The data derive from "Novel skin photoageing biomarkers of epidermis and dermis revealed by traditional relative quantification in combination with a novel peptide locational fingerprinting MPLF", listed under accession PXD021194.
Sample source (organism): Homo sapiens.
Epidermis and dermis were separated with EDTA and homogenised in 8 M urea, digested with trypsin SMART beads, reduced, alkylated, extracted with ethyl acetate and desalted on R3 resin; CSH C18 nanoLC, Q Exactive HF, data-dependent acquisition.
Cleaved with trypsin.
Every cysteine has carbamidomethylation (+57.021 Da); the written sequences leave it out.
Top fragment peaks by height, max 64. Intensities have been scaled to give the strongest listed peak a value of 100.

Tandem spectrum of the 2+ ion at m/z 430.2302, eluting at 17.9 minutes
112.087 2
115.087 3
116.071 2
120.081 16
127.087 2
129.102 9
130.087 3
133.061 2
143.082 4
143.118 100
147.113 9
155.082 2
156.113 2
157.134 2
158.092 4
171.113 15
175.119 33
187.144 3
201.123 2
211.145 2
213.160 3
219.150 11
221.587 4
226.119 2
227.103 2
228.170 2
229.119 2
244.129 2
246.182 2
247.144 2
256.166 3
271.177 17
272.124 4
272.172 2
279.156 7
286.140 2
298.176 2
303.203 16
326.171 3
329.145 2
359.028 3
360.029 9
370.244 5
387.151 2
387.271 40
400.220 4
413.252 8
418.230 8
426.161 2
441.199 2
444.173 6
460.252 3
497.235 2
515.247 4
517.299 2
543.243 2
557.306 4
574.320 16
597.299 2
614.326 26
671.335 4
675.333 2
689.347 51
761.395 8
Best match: GIDGVDGVK
Confidence: almost certain, 99%
Modified residues: none; Elemental formula: C36H62N10O14; Calculated monoisotopic mass: 858.4447 Da; Precursor mass error: +1.3 ppm; Backbone bonds with an ion: 7 of 8; Source protein: Collagen alpha-1(VI) chain (COL6A1, P12109); Location: 326-334; Species: Homo sapiens; Neutral mass: 858.446 Da; Residues whose order the peaks leave open: G1-I2
Peak assignments:
112.087 2 n/a
115.087 3 n/a
116.071 2 n/a
120.081 16 n/a
127.087 2 n/a
129.102 9 y1-H2O
130.087 3 y1-NH3
133.061 2 n/a
143.082 4 n/a
143.118 100 a2
147.113 9 y1
155.082 2 n/a
156.113 2 n/a
157.134 2 n/a
158.092 4 n/a
171.113 15 b2
175.119 33 n/a
187.144 3 n/a
201.123 2 int(ID-CO)
211.145 2 n/a
213.160 3 n/a
219.150 11 n/a
221.587 4 n/a
226.119 2 n/a
227.103 2 n/a
228.170 2 y2-H2O
229.119 2 int(ID)
244.129 2 n/a
246.182 2 y2
247.144 2 n/a
256.166 3 n/a
271.177 17 n/a
272.124 4 int(DGV)
272.172 2 n/a
279.156 7 n/a
286.140 2 b3
298.176 2 n/a
303.203 16 y3
326.171 3 n/a
329.145 2 int(GVDG)
359.028 3 n/a
360.029 9 n/a
370.244 5 n/a
387.151 2 int(DGVD)
387.271 40 n/a
400.220 4 y4-H2O
413.252 8 n/a
418.230 8 y4
426.161 2 n/a
441.199 2 n/a
444.173 6 n/a
460.252 3 n/a
497.235 2 n/a
515.247 4 n/a
517.299 2 y5
543.243 2 n/a
557.306 4 n/a
574.320 16 y6
597.299 2 n/a
614.326 26 n/a
671.335 4 y7-H2O
675.333 2 n/a
689.347 51 y7
761.395 8 n/a